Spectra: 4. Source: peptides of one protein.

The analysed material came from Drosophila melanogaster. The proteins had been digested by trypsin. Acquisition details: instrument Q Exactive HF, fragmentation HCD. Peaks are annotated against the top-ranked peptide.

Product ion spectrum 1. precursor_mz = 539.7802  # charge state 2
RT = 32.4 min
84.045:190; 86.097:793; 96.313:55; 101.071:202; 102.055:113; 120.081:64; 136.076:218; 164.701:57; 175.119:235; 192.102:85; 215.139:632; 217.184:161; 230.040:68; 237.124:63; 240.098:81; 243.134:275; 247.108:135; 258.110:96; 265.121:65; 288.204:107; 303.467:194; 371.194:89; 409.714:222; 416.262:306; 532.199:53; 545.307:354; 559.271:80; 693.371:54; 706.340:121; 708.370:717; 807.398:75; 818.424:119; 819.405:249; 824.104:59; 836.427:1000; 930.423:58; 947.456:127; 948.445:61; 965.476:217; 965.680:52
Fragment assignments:
  84.045 E-18 immonium
  86.097 L/I immonium
  101.071 Q immonium
  102.055 E immonium
  136.076 Y immonium
  175.119 y1
  215.139 a2
  240.098 EQ-18 internal
  243.134 b2
  258.110 EQ internal
  288.204 y2
  371.194 b3
  409.714 y6-18(2+)
  416.262 y3
  545.307 y4
  708.370 y5
  818.424 y6-18
  819.405 y6-17
  836.427 y6
  947.456 y7-18
  948.445 y7-17
  965.476 y7
Rank 1: LEQYEQIR
Match confidence: confident
Other candidates: n/a

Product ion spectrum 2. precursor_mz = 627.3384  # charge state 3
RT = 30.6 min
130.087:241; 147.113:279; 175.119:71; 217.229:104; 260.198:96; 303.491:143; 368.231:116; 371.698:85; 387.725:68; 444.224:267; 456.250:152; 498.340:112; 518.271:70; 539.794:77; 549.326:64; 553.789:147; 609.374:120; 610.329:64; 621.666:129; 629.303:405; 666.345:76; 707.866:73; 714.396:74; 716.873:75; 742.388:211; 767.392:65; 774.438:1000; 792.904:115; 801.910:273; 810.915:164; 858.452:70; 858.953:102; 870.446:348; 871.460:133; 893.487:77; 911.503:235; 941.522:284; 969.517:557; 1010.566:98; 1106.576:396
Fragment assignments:
  130.087 y1-17
  147.113 y1
  260.198 y2
  371.698 b7(2+)
  387.725 y7(2+)
  444.224 b4
  456.250 y8(2+)
  549.326 y5
  553.789 b10(2+)
  621.666 precursor-17(3+)
  629.303 b6
  666.345 b12(2+)
  707.866 b13-18(2+)
  714.396 a7
  716.873 b13(2+)
  742.388 b7
  767.392 b14(2+)
  774.438 y7
  801.910 b15-18(2+)
  810.915 b15(2+)
  858.452 b16-18(2+)
  858.953 b16-18(2+) iso1
  870.446 b8
  893.487 y8-18
  911.503 y8
  941.522 a9
  969.517 b9
  1010.566 y9
  1106.576 b10
Rank 1: RTADGQLQVHPQTTSLK
Match confidence: confident
Other candidates: n/a

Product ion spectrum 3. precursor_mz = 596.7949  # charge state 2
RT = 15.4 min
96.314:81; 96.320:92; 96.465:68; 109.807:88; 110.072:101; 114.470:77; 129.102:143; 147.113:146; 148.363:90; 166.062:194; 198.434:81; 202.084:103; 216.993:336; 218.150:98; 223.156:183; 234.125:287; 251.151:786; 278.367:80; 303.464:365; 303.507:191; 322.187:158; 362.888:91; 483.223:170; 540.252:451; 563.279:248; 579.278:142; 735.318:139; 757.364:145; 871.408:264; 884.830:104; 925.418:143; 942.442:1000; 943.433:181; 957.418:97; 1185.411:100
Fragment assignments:
  110.072 H immonium
  129.102 y1-18
  147.113 y1
  202.084 SN internal
  218.150 y2
  223.156 a2
  251.151 b2
  322.187 b3
  540.252 y11(2+)
  563.279 y6
  757.364 y8
  871.408 y9
  925.418 y10-17
  942.442 y10
Rank 1: LHANGHSNGSAK
Match confidence: confident
Other candidates: n/a

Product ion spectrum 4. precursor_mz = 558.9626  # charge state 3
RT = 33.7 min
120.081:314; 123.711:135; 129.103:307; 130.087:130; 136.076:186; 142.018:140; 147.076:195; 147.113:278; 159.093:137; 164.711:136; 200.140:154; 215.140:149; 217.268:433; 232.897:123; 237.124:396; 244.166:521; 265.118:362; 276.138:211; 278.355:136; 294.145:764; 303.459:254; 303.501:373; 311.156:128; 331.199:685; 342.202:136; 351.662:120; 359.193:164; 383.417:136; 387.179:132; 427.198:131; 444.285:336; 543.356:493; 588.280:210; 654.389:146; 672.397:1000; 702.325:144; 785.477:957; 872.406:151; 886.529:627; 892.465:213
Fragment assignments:
  129.103 y1-18
  130.087 y1-17
  147.113 y1
  215.140 TL internal
  244.166 y2
  276.138 b2
  331.199 y3
  342.202 LEV internal
  351.662 b6(2+)
  427.198 PTNN internal
  444.285 y4
  543.356 y5
  588.280 b5
  654.389 y6-18
  672.397 y6
  702.325 b6
  785.477 y7
  872.406 b8-18
  886.529 y8
Rank 1: M(+15.99)KPTNNSTLEVISPK
Match confidence: confident
Other candidates: n/a

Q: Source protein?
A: Inositol-3-phosphate synthase (Inos, O97477).

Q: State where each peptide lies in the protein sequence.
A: MKPTNNSTLEVISPK (1-15), RTADGQLQVHPQTTSLK (36-52), LEQYEQIR (204-211), LHANGHSNGSAK (546-557).

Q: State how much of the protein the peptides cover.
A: Covered residues: 52/565 (9%).